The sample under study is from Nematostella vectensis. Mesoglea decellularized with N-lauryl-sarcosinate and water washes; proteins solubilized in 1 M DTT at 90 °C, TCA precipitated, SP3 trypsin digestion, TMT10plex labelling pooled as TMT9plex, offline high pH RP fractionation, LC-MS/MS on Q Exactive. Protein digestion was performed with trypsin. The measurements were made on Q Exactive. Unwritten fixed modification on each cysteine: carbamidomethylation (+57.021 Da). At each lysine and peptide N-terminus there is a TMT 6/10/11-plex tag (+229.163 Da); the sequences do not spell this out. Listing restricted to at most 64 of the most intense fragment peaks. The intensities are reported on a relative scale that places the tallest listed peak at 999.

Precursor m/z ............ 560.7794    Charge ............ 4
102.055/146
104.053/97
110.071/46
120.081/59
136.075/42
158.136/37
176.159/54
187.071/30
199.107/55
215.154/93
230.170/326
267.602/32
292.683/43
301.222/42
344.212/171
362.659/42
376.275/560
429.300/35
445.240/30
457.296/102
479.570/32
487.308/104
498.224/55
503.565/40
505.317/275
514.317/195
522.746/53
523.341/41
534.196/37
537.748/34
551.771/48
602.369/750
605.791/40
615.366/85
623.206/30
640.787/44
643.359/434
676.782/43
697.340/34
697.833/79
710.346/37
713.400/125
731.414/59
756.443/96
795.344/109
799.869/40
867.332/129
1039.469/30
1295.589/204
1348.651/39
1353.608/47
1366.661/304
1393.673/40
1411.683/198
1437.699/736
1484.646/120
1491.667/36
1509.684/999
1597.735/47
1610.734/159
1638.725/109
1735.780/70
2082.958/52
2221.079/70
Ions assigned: none made
Top hit: unidentified
Measured neutral mass: 2239.088 Da